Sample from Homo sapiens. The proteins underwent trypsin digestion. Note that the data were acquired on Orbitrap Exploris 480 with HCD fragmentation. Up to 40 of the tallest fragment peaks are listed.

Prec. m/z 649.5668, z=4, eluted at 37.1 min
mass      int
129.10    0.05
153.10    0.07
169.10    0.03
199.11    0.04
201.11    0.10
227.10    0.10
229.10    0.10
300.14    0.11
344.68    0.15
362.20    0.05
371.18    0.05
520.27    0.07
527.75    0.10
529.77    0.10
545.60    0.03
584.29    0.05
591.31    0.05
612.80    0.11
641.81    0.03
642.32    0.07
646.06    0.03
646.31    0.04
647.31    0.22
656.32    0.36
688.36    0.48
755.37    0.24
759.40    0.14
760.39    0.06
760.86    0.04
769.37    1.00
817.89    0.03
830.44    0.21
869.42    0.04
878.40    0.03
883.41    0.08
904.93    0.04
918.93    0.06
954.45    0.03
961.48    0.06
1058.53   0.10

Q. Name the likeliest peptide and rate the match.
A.
  RARGPEEEEIGSPEPMAAPASASQK (confidence 99%)

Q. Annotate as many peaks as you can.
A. 769.37 is b14^2; 688.36 is y7; 656.32 is b12^2; 647.31 is b12-H2O^2; 830.44 is y9; 344.68 is y7^2; 759.40 is y8; 612.80 is b11^2; 300.14 is internal PMA; 529.77 is y11^2; 227.10 is internal PE; 201.11 is internal PM-CO; 229.10 is internal PM; 527.75 is b9^2; 1058.53 is y11; 883.41 is b16^2; 520.27 is y5; 961.48 is y10; 918.93 is b17^2; 591.31 is y6; 129.10 is y1-H2O; 371.18 is internal PMAA; 362.20 is y3; 584.29 is b10^2; 199.11 is internal PE-CO; 760.86 is b14-NH3^2; 954.45 is b18^2; 169.10 is internal AP; 817.89 is b15^2; 545.60 is b15^3